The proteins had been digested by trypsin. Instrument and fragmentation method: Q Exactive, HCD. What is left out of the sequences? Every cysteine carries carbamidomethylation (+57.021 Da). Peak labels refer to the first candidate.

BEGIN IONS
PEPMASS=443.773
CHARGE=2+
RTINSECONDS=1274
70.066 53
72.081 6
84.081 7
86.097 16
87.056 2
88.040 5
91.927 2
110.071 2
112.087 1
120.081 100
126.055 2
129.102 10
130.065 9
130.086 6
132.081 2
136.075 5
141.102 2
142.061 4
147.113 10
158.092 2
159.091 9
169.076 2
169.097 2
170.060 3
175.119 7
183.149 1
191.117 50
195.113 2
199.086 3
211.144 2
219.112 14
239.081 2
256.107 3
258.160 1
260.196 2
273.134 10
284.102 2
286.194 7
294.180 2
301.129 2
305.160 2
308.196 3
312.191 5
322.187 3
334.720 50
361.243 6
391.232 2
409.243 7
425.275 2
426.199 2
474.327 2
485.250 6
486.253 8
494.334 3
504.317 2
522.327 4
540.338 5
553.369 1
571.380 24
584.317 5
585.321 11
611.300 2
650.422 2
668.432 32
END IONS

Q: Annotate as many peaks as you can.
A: 147.113 = y1 +K, 260.196 = y2 +L, 361.243 = y3 +T, 474.327 = y4 +L, 571.380 = y5 +P, 286.194 = y5^2+, 668.432 = y6 +P, 334.720 = y6^2+, 219.112 = b2 +FA, 129.102 = y1-H2O, 130.086 = y1-NH3, 553.369 = y5-H2O, 650.422 = y6-H2O, 191.117 = a2, 141.102 = internal AP-CO, 169.097 = internal AP, 183.149 = internal PL-CO, 195.113 = internal PP, 211.144 = internal PL, 294.180 = internal PLT-H2O, 308.196 = internal PPL, 312.191 = internal PLT, 409.243 = internal PPLT, 425.275 = internal PLTL, 522.327 = internal PPLTL, 70.066 = immonium P, 84.081 = immonium K-NH3, 86.097 = immonium L/I, 120.081 = immonium F

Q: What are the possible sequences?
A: FAPPLTLK (confidence 99%)